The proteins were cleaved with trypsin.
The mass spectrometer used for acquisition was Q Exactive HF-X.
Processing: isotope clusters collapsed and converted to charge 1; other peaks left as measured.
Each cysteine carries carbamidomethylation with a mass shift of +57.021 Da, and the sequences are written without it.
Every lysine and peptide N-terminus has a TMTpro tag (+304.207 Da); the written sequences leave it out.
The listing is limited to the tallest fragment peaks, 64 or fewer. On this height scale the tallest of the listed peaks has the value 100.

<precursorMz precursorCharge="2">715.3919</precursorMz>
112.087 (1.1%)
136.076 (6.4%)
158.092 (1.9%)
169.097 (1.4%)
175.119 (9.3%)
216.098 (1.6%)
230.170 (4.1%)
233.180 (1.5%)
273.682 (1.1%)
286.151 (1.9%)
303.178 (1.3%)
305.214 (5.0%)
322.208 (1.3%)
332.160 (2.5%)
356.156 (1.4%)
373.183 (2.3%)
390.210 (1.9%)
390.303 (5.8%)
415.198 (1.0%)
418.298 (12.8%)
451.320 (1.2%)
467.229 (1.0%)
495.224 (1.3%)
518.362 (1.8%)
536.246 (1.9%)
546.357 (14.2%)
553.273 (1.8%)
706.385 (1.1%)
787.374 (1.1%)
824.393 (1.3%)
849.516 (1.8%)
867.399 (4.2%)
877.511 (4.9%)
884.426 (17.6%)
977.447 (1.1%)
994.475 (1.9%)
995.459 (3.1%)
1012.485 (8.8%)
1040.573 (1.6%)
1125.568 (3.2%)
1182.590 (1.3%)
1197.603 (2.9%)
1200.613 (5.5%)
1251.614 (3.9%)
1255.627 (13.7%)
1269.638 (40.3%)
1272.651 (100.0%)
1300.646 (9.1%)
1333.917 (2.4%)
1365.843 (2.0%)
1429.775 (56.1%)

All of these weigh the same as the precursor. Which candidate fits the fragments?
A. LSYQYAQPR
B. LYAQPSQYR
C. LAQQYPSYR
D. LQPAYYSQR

Pick D, LQPAYYSQR. The counts of b and y ions that match are 4 for A, 6 for B, 4 for C and 11 for D.

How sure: confident, 99%
Fragment assignments: y1 (175.12) | y2 (303.18) | y3 (390.21) | y4 (553.27) | y6 (787.37) | y7 (884.43) | y8 (1012.49) | b1 (418.30) | b2 (546.36) | b5 (877.51) | b6 (1040.57) | y1-NH3 (158.09) | y2-NH3 (286.15) | y3-NH3 (373.18) | y4-NH3 (536.25) | y7-NH3 (867.40) | y8-H2O (994.48) | y8-NH3 (995.46) | a1 (390.30) | a2 (518.36) | a5 (849.52) | precursor-H2O++ (706.39) | precursor (1429.78) | int(PAY) (332.16) | int(PAYY) (495.22) | imm(R-NH3) (112.09) | imm(Y) (136.08) | tag ion (305.21)